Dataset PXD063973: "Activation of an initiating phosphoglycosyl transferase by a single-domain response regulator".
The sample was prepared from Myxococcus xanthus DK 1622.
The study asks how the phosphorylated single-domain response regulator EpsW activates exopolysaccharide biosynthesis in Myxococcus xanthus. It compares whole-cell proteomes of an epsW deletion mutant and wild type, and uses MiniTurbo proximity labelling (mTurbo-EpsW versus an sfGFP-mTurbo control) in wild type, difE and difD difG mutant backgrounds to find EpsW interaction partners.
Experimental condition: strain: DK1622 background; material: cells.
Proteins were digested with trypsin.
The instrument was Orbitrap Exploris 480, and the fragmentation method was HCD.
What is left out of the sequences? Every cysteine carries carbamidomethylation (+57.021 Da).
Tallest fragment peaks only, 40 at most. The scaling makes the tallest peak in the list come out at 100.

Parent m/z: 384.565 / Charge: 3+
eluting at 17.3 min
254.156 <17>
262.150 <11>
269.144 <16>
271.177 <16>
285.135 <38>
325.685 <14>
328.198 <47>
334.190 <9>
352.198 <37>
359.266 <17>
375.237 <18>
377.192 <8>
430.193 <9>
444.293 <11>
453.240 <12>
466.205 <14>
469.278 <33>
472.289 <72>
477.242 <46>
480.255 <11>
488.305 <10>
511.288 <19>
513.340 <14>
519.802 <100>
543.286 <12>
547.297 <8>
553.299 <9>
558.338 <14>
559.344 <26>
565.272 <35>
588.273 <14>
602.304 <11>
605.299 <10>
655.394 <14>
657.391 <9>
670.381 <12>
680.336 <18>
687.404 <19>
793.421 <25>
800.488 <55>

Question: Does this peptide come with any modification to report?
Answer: No, none.

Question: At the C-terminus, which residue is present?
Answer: It is lysine (K).

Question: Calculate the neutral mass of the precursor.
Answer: Take the m/z, subtract 1.00728, multiply what remains by 3, and you get 1150.673 Da.

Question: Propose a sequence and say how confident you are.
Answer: ITHLQAELVK [0.99]

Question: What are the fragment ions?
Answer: {"b_3-H2O": 334.190, "b_3": 352.198, "y_3": 359.266, "y_8²⁺": 469.278, "int(THLQ)": 480.255, "y_4": 488.305, "y_9-NH3²⁺": 511.288, "y_9²⁺": 519.802, "y_5": 559.344, "y_6-NH3": 670.381, "y_6": 687.404, "b_7": 793.421, "y_7": 800.488}

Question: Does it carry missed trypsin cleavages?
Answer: No missed cleavages.

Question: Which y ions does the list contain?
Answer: y3, y4, y5, y6, y7, y8 and y9.